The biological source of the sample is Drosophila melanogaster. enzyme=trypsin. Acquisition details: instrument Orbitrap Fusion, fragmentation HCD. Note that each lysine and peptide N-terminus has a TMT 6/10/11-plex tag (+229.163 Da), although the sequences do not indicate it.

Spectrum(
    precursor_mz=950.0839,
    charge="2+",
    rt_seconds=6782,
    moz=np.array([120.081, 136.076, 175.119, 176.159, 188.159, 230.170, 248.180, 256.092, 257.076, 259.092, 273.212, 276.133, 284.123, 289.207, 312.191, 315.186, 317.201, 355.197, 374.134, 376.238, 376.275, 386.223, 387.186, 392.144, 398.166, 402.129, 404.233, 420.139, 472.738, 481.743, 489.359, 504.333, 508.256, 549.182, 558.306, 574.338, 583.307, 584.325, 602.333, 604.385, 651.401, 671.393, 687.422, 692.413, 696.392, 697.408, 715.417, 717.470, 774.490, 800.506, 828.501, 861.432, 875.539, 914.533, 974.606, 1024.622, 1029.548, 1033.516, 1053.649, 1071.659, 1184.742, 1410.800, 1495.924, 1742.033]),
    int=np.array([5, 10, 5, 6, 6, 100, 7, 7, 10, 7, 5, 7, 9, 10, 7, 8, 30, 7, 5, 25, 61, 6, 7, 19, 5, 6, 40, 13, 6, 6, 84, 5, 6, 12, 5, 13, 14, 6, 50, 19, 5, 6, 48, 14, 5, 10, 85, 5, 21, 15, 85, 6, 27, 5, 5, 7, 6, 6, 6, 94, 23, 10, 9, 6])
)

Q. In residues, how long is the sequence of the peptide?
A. 14 residues.

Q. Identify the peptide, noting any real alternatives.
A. SSPTILPVTGLDIK (very high, 99%)

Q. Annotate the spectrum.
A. 230.170 (intact tag), 289.207 (a1), 312.191 (internal PTI), 317.201 (b1), 355.197 (internal PVTG), 376.238 (a2), 376.275 (y1), 386.223 (b2-H2O), 387.186 (internal TGLD), 404.233 (b2), 489.359 (y2), 574.338 (a4), 583.307 (internal PVTGLD), 584.325 (b4-H2O), 602.333 (b4), 604.385 (y3), 687.422 (a5), 697.408 (b5-H2O), 715.417 (b5), 717.470 (y4), 774.490 (y5), 800.506 (a6), 828.501 (b6), 875.539 (y6), 974.606 (y7), 1024.622 (b8), 1053.649 (y8-H2O), 1071.659 (y8), 1184.742 (y9), 1410.800 (b12), 1495.924 (y12)